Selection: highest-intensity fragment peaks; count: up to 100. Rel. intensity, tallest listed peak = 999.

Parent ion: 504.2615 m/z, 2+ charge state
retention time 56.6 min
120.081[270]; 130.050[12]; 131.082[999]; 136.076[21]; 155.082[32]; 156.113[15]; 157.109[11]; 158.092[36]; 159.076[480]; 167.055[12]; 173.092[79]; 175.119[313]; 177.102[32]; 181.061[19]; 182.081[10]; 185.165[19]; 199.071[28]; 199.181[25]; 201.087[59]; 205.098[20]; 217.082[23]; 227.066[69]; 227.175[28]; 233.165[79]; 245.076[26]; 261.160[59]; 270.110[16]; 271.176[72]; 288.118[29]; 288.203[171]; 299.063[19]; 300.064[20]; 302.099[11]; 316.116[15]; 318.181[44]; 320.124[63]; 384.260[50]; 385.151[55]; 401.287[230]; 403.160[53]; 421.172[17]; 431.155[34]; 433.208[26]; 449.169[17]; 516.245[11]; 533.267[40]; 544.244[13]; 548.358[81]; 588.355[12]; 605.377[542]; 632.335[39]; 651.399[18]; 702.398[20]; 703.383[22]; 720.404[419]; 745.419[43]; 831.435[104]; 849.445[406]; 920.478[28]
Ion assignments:
175.12 → y1 +R
288.20 → y2 +L
401.29 → y3 +L
548.36 → y4 +F
605.38 → y5 +G
720.40 → y6 +D
849.45 → y7 +E
920.48 → y8 +A
159.08 → b2 +SA
288.12 → b3 +E
157.11 → y1-H2O
158.09 → y1-NH3
271.18 → y2-NH3
384.26 → y3-NH3
588.36 → y5-NH3
702.40 → y6-H2O
703.38 → y6-NH3
831.44 → y7-H2O
270.11 → b3-H2O
131.08 → a2
173.09 → int(AE-CO)
177.10 → int(GF-CO)
199.18 → int(LL-CO)
201.09 → int(AE)
205.10 → int(GF)
217.08 → int(ED-CO)
227.07 → int(ED-H2O)
227.18 → int(LL)
233.17 → int(FL-CO)
245.08 → int(ED)
261.16 → int(FL)
302.10 → int(EDG)
316.12 → int(AED)
318.18 → int(GFL)
320.12 → int(DGF)
433.21 → int(DGFL)
449.17 → int(EDGF)
120.08 → imm F
Top candidate: SAEDGFLLR
Probability correct: 99%
Formula: C44H70N12O15; Calculated monoisotopic mass: 1006.5084 Da; Mass error: +0.1 ppm; Intensity explained: 90%; Bond coverage: 8 of 8; Protein: Cullin-5 (PTSG_08035, F2UHT5); Protein positions: 194-202; Protein's organism: Salpingoeca rosetta

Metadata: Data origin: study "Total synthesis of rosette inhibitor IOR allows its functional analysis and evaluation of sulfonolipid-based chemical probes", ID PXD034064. The study examines the function and protein binding partners of the bacterial sulfonolipid IOR-1A, an inhibitor of rosette formation in the choanoflagellate Salpingoeca rosetta. Synthetic photoaffinity IOR probes were applied to live cells or lysates of S. rosetta and of the bacteria Algoriphagus machipongonensis and Echinicola pacifica. After UV crosslinking, probe-bound proteins were enriched and identified by chemical proteomics. enzyme=trypsin.